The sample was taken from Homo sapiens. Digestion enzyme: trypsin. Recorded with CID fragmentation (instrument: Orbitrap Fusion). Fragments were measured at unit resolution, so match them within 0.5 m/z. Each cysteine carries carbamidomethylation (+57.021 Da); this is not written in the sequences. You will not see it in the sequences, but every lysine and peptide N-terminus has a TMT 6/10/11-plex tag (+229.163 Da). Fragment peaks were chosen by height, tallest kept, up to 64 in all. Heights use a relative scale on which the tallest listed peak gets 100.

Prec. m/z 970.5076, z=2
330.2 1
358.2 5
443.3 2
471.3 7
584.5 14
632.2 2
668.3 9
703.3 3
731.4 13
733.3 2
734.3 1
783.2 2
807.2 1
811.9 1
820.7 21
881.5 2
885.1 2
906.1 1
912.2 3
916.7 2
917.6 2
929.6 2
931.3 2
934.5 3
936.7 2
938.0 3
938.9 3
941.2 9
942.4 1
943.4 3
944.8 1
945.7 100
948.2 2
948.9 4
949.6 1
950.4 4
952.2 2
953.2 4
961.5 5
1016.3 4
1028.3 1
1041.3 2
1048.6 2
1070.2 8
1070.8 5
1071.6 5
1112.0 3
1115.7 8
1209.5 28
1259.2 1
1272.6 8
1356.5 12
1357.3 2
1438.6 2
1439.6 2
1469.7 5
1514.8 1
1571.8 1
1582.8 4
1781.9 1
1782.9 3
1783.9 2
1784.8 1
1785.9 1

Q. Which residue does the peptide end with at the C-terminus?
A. It is arginine (R).

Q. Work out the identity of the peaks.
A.
330.2: a1
358.2: b1
471.3: b2
584.5: b3
668.3: y7
703.3: a4
731.4: b4
881.5: b6-H2O
912.2: y9
961.5: precursor-H2O++
1209.5: y12
1272.6: b9
1356.5: y13
1357.3: y13 iso1
1469.7: y14
1582.8: y15

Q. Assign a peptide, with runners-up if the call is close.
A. {"QLLFPAEEDNGAGPPR": "firm, 99%"}

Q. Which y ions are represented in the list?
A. y7, y9, y12, y13, y14 and y15.

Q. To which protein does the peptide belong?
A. Rho guanine nucleotide exchange factor 1 (ARHGEF1, Q92888), residues 836 to 851.